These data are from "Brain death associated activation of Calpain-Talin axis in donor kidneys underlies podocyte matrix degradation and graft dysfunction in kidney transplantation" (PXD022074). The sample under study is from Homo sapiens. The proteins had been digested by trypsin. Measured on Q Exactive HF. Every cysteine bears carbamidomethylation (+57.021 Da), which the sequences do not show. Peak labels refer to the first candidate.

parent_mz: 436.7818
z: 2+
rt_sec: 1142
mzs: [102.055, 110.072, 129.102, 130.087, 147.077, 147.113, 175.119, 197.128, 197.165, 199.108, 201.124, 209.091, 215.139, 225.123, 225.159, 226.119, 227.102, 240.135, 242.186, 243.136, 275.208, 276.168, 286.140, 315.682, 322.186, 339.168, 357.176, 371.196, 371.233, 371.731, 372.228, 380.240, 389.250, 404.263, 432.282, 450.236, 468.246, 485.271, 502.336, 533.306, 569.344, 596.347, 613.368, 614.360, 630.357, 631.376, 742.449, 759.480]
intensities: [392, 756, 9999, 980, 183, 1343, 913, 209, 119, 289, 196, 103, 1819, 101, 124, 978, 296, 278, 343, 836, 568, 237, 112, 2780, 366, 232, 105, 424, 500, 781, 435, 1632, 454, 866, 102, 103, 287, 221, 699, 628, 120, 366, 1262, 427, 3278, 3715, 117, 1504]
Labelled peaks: y1 +K at 147.113, y2 +K at 275.208, y3 +N at 389.250, y4 +L at 502.336, y5 +E at 631.376, y6 +K at 759.480, y6++ at 380.240, b2 +IK at 242.186, b3 +E at 371.233, y1-H2O at 129.102, y1-NH3 at 130.087, y3-NH3 at 372.228, y5-H2O at 613.368, y6-NH3 at 742.449, y6-NH3++ at 371.731, b2-NH3 at 225.159, internal ELN-H2O at 339.168, internal ELN at 357.176, internal KELN at 485.271, immonium E at 102.055
Suggested sequence: IKELNKK
Probability correct: 99%
PTMs: none; Calculated mass: 871.5491 Da; Mass error: -0.1 ppm; Explained intensity: 60%; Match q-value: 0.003; Source protein: Eukaryotic translation initiation factor 4 gamma 1 (EIF4G1, Q04637); Protein positions: 518-524; Protein's organism: Homo sapiens; Precursor neutral mass: 871.549 Da